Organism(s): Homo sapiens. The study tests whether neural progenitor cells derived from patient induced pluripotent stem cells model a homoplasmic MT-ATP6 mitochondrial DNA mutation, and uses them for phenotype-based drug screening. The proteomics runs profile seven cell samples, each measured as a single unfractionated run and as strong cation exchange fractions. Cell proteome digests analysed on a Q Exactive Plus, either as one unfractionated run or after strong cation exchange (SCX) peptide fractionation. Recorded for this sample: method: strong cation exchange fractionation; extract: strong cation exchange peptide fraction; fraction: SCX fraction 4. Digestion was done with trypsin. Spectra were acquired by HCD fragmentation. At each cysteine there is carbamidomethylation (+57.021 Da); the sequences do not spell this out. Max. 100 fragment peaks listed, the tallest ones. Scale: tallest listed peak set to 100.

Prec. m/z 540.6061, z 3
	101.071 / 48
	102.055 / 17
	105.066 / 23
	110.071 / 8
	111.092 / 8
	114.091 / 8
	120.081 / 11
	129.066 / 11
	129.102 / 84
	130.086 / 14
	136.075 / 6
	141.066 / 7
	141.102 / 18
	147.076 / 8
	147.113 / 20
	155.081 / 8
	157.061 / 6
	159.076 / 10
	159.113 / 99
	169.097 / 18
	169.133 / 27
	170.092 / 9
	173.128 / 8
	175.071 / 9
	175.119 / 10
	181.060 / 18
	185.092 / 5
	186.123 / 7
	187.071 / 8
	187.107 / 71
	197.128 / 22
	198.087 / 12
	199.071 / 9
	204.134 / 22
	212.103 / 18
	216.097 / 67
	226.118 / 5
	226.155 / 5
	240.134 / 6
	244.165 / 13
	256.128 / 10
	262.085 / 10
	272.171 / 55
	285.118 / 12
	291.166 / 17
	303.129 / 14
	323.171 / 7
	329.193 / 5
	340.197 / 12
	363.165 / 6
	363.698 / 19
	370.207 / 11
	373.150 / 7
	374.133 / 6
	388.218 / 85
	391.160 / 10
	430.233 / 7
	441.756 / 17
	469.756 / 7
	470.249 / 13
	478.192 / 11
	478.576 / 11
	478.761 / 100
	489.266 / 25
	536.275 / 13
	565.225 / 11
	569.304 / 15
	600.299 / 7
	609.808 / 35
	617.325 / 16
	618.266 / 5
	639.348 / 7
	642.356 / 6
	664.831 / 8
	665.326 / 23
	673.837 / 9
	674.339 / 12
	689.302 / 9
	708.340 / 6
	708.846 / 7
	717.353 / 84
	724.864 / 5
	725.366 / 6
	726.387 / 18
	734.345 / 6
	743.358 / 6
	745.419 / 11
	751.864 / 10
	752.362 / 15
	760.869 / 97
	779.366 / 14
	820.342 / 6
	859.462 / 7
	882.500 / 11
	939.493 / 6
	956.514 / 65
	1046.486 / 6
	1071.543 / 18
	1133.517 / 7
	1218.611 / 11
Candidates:
  VSSQFDPNKQTPSGK | 0.99
Calculated mass: 1618.7951 Da; Precursor mass error: +0.8 ppm; Share of listed intensity explained: 72%; Bonds covered: 14 of 14; From protein: Exosome complex component 10 (EXOSC10, Q01780); Protein positions: 836-850; Observed mass: 1618.796 Da; Order not fixed by the main ion series: none
Labelled peaks:
147.113	y1
204.134	y2
291.166	y3
388.218	y4
489.266	y5
617.325	y6
745.419	y7
859.462	y8
430.233	y8^2+
956.514	y9
478.761	y9^2+
1071.543	y10
536.275	y10^2+
1218.611	y11
609.808	y11^2+
673.837	y12^2+
717.353	y13^2+
760.869	y14^2+
187.107	b2
665.326	b12^2+
708.846	b13^2+
129.102	y1-H2O
130.086	y1-NH3
186.123	y2-H2O
370.207	y4-H2O
600.299	y6-NH3
939.493	y9-NH3
469.756	y9-H2O^2+
470.249	y9-NH3^2+
664.831	y12-H2O^2+
751.864	y14-H2O^2+
752.362	y14-NH3^2+
169.097	b2-H2O
256.128	b3-H2O
159.113	a2
147.076	int SS-CO
157.061	int SS-H2O
175.071	int SS
185.092	int PS
198.087	int SQ-H2O
212.103	int PN
216.097	int SQ
285.118	int SSQ-H2O
303.129	int SSQ
340.197	int PNK
363.165	int SQF
391.160	int QFD
478.192	int SQFD
569.304	int PNKQT
101.071	immonium Q
120.081	immonium F
674.339	y12^2+ isotope